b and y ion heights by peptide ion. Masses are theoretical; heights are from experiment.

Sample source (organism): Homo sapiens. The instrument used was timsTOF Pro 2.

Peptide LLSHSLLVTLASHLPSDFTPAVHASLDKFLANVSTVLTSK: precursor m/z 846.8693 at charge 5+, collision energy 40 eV
314.207	58	b3
547.345	100	y5
651.382	10	b6
686.901	80	b13^2+
735.425	77	y7
743.443	81	b14^2+
791.969	9	b15^2+
834.493	61	y8
861.985	71	y16^2+
897.504	20	y17^2+
948.536	56	y9
964.583	41	b9
966.033	79	y18^2+
966.533	98	b18^2+
1017.057	60	b19^2+
1019.573	47	y10
1148.704	21	b11
1235.736	21	b12
1324.700	55	y25^2+
1373.227	10	y26^2+
1582.932	9	b15

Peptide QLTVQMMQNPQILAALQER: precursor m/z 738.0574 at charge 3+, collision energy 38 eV
242.150	12	b2
304.162	25	y2
343.198	21	b3
344.193	14	y6^2+
432.220	10	y3
442.266	15	b4
545.304	12	y4
569.833	17	y10^2+
570.325	24	b5
616.341	37	y5
626.854	14	y11^2+
687.378	100	y6
701.365	32	b6
756.404	18	y13^2+
800.462	86	y7
832.406	25	b7
913.547	32	y8
935.487	2	y16^2+
960.464	15	b8
1041.605	13	y9
1074.507	36	b9
1138.658	26	y10
1171.560	12	b10
1252.701	7	y11
1299.618	10	b11
1380.759	8	y12
1412.703	8	b12

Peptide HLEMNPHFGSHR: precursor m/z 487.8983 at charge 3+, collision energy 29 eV
251.150	10	b2
312.178	8	y2
370.683	12	y6^2+
380.193	15	b3
399.210	16	y3
419.209	29	y7^2+
430.198	16	b7^2+
456.231	64	y4
476.231	15	y8^2+
511.233	13	b4
532.243	12	b9^2+
541.751	14	y9^2+
575.759	13	b10^2+
603.300	100	y5
606.272	23	y10^2+
625.276	25	b5
662.814	18	y11^2+
722.329	14	b6
740.359	44	y6
837.411	53	y7
859.388	9	b7
951.454	13	y8
1082.495	11	y9
1150.510	11	b10

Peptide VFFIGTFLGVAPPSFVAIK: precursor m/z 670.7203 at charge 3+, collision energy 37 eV
331.234	8	y3
381.231	89	y7^2+
429.758	100	y8^2+
430.302	53	y4
761.456	55	y7
858.508	49	y8
929.545	48	y9
1085.635	9	y11
1198.719	64	y12

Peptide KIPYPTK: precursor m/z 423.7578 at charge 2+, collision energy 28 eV
345.213	60	y3
502.302	26	b4
508.277	29	y4
605.329	100	y5
700.403	10	b6
718.413	46	y6

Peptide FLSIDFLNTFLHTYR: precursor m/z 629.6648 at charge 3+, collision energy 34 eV
261.160	82	b2
338.182	54	y2
345.190	56	y5^2+
439.230	83	y3
576.289	77	y4
576.303	62	b5
582.812	94	y9^2+
656.346	90	y10^2+
689.373	51	y5
713.859	84	y11^2+
770.401	100	y12^2+
813.917	59	y13^2+
836.441	75	y6
870.459	75	y14^2+
937.489	54	y7
950.498	53	b8
1051.532	17	y8
1051.546	54	b9
1164.616	40	y9
1311.684	8	y10
1311.698	25	b11
1426.711	24	y11